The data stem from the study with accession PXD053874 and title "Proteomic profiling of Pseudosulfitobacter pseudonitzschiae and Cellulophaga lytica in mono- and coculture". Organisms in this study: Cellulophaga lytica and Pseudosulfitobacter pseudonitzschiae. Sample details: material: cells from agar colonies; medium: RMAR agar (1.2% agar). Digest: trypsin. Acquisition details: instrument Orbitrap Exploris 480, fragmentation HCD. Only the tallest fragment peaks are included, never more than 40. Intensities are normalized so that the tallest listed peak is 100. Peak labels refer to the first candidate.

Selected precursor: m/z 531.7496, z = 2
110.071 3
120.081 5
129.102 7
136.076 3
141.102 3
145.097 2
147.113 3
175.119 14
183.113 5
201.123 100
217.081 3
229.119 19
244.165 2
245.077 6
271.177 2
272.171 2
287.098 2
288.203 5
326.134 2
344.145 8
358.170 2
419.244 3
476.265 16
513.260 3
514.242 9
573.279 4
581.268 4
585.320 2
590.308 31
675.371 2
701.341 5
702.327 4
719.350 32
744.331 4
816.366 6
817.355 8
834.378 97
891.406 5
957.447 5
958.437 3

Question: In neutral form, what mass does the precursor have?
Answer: Taking the proton mass 1.00728 off the m/z and then multiplying by 2 gives 1061.485 Da.

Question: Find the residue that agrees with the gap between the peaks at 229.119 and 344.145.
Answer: Spacing 115.026 -> aspartate (D), residue mass 115.027.

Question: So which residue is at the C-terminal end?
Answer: Arginine [R].

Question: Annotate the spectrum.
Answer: y_1 at 175.119 | y_2 at 288.203 | y_3 at 419.244 | y_4 at 476.265 | y_5 at 590.308 | y_6 at 719.350 | y_7 at 834.378 | b_2 at 229.119 | b_3 at 344.145 | y_2-NH3 at 271.177 | y_5-NH3 at 573.279 | y_6-H2O at 701.341 | y_6-NH3 at 702.327 | y_7-H2O at 816.366 | y_7-NH3 at 817.355 | b_3-H2O at 326.134 | a_2 at 201.123 | internal-DE-CO at 217.081 | internal-DE at 245.077

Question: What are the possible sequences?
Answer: DLDENGMIR (0.99)

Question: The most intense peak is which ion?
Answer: At m/z 201.123 the ion is a_2, which denotes the first 2 residues (DL), charge 1+, minus CO.

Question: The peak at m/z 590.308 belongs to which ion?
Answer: mz=590.308; ion=y_5; description=the last 5 residues (NGMIR), charge 1+

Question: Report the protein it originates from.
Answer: DNA-directed RNA polymerase subunit beta (rpoB, F0RA30, Cellulophaga lytica), residues 828 to 836.